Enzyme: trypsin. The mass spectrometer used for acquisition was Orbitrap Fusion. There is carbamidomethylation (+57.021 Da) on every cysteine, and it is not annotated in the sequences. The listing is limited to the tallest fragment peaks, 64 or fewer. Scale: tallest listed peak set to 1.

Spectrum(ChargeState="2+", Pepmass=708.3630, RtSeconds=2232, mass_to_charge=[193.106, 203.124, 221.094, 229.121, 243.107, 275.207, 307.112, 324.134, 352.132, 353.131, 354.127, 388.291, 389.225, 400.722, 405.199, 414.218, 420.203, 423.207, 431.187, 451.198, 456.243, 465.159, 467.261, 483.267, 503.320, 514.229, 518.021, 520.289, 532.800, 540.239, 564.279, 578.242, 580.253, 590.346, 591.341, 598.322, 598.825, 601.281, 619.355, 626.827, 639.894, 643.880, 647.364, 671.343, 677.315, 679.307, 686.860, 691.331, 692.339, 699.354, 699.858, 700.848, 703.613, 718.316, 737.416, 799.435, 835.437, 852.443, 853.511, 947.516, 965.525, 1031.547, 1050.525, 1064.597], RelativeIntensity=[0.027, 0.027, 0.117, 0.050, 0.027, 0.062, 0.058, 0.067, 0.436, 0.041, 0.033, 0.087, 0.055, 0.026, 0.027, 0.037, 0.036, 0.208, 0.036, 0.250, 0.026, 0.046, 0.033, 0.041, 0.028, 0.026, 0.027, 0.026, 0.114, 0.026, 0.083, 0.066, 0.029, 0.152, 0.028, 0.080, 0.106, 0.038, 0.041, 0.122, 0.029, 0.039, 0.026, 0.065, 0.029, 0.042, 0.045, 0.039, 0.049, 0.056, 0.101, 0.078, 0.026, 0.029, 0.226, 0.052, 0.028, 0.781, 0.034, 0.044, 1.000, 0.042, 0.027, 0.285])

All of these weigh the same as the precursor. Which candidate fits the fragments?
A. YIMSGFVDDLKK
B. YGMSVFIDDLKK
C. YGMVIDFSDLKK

C, i.e. YGMVIDFSDLKK.

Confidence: secure
Peak identities:
  221.094 b2+
  275.207 y2+
  324.134 a3+
  352.132 b3+
  388.291 y3+
  423.207 a4+
  451.198 b4+
  465.159 DFSD internal
  483.267 y8++
  503.320 y4+
  532.800 y9++
  564.279 b5+
  590.346 y5+
  598.322 y10++
  598.825 y10++ iso1
  626.827 y11++
  679.307 b6+
  699.354 prec-H2O++
  699.858 prec-NH3++
  737.416 y6+
  852.443 y7+
  947.516 y8-H2O+
  965.525 y8+
  1064.597 y9+